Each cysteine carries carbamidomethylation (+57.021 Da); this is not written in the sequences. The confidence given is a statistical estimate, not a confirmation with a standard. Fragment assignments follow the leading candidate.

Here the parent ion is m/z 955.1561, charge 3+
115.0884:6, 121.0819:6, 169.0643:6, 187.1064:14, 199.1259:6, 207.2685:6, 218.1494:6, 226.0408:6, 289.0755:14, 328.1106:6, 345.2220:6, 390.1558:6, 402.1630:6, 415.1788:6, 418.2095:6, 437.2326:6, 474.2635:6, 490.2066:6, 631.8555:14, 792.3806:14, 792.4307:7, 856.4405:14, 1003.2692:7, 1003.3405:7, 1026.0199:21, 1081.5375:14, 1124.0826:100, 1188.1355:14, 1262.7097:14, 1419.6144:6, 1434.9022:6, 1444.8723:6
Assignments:
- SV internal, 187.11
- b3, 402.16
- y11(2+), 631.86
- b15-H2O(2+), 792.38
- y19(2+), 1026.02
- y21(2+), 1124.08
- y22(2+), 1188.14
- y11, 1262.71
Potential peptides:
1) [Acetyl]-MDISKPVGSEITSVDFGVLSADEIRR (prob. 60%)
Neutral mass: 2862.446 Da

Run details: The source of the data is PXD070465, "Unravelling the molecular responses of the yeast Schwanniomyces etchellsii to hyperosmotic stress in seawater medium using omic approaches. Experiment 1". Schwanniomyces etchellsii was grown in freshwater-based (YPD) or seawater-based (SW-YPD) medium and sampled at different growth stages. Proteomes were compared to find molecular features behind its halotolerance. Peptides were produced with trypsin as the protease. The measurements were made on TripleTOF 6600+.